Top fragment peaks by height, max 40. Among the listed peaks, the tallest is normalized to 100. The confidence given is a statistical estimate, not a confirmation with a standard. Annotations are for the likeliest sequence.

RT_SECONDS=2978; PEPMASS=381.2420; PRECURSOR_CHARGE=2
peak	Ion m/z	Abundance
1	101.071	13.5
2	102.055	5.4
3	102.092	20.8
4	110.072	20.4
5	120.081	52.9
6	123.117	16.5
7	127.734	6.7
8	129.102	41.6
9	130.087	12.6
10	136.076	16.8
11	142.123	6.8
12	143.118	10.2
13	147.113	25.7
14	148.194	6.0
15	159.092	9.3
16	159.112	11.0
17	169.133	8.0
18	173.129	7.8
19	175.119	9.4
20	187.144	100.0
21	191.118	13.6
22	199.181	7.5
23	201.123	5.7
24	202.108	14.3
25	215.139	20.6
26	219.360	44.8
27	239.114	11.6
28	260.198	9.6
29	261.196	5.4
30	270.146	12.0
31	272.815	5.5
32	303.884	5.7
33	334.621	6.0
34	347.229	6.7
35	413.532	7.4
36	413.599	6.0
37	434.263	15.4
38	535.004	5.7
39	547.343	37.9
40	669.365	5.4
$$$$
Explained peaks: 147.113 is y1, 260.198 is y2, 347.229 is y3, 434.263 is y4, 547.343 is y5, 215.139 is b2, 129.102 is y1-H2O, 130.087 is y1-NH3, 187.144 is a2
Sequences that fit:
1. TLLSSLK	99%
PTMs: none
Formula: C34H64N8O11
Mass error: -0.0 ppm
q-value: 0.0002
Precursor neutral mass: 760.469 Da
Residues the ladder does not order: T1-L2

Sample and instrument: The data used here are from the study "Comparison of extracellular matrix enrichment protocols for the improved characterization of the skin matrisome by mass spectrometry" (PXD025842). Sample origin: Mus musculus. Sample conditions: material: back skin; extract: enzymatic decellularization (phospholipase A2). Peptides were produced with trypsin as the protease. Tandem mass spectra were obtained on Q Exactive HF.